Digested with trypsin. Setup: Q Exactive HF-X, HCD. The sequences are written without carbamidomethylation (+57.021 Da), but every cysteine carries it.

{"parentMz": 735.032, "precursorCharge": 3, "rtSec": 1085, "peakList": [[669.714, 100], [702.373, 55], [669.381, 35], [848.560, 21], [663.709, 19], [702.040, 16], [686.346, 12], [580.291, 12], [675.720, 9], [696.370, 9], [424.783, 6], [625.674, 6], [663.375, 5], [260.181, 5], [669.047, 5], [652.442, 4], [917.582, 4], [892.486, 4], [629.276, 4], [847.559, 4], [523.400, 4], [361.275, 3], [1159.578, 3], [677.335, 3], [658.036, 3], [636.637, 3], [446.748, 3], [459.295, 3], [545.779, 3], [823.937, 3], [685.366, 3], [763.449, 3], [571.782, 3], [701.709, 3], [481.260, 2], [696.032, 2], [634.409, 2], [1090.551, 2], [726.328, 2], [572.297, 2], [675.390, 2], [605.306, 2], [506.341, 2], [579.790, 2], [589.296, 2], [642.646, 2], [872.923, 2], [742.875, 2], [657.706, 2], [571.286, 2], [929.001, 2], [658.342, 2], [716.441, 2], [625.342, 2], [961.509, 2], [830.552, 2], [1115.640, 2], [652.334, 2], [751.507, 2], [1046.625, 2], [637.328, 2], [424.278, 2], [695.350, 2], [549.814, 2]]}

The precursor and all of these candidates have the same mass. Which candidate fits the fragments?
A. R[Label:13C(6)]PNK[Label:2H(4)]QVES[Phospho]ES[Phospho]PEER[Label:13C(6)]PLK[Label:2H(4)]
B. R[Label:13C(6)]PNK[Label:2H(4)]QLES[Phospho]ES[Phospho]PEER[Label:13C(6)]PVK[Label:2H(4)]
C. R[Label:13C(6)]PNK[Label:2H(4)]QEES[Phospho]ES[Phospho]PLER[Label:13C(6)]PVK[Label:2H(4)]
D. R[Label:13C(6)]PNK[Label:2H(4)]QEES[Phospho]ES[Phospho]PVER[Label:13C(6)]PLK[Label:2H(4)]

D. Per candidate, the matched b and y ions number 7 for A, 3 for B, 9 for C and 12 for D.

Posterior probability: 99%
Peak annotations:
260.181 → b2
361.275 → y3
424.783 → y7^2+
446.748 → b7^2+
459.295 → y8-98^2+
481.260 → b8-98^2+
506.341 → b4
523.400 → y4
545.779 → b9-98^2+
629.276 → b10-98^2+
634.409 → b5
652.442 → y5
702.373 → parent-98^3+
751.507 → y6
763.449 → b6
830.552 → y7-18
848.560 → y7
872.923 → b14-98^2+
892.486 → b7
917.582 → y8-98
961.509 → b8-98
1046.625 → y9-98
1090.551 → b9-98